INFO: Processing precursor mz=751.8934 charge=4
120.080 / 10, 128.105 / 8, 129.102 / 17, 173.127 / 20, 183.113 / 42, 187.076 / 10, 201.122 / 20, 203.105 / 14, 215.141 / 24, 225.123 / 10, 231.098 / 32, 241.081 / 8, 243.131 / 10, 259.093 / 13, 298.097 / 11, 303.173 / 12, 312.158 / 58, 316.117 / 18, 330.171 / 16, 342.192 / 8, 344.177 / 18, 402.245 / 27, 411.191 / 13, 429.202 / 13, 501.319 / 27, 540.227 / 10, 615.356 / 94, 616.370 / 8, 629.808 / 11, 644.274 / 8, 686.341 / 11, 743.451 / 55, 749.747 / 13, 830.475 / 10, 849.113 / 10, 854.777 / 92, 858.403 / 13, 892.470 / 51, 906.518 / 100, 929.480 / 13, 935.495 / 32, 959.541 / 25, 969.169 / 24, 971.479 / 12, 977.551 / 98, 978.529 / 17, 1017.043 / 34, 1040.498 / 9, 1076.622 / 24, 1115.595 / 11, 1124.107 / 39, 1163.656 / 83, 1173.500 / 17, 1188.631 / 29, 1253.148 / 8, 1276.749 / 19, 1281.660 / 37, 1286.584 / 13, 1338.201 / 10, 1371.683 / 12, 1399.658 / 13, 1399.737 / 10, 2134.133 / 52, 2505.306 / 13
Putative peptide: VTELGEELTDEERNLLSVAYKNVVGAR, very strong, 99%
PTMs: none | Elemental formula: C129H214N36O46 | Theoretical neutral mass: 3003.5513 Da | Precursor error: -2.3 ppm | Matched intensity: 81% | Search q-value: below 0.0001 | Precursor neutral mass: 3003.544 Da | Residues the ladder does not order: R13-L15, G25-R27
Ions assigned: 173.127 = a(2), 183.113 = b(2)-18, 201.122 = b(2), 203.105 = int TE-28, 215.141 = int LT, 231.098 = int TE, 241.081 = int EE-18, 259.093 = int EE, 303.173 = y(3), 312.158 = b(3)-18, 316.117 = int GEE, 330.171 = b(3), 402.245 = y(4), 501.319 = y(5), 615.356 = y(6), 743.451 = y(7), 749.747 = y(20)^3, 830.475 = y(15)^2, 854.777 = y(23)^3, 892.470 = y(24)^3, 906.518 = y(8), 935.495 = y(25)^3, 959.541 = y(17)^2, 969.169 = y(26)^3, 977.551 = y(9), 1017.043 = y(18)^2, 1076.622 = y(10), 1115.595 = y(20)-17^2, 1124.107 = y(20)^2, 1163.656 = y(11), 1188.631 = y(21)^2, 1253.148 = y(22)^2, 1276.749 = y(12), 1281.660 = y(23)^2, 1338.201 = y(24)^2, 1371.683 = b(25)-17^2, 2134.133 = y(19), 2505.306 = y(22)

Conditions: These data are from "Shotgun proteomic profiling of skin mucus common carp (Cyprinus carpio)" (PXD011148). Biological source: Cyprinus carpio. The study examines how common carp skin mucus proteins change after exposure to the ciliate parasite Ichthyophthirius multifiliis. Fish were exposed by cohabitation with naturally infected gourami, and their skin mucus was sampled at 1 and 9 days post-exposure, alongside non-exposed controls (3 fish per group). Sample details: material: skin mucus; treatment: Ichthyophthirius multifiliis exposure by cohabitation; time: 9 days post-exposure; group: exposed 9 days. Digestion enzyme: trypsin. Analysis was carried out on TripleTOF 5600.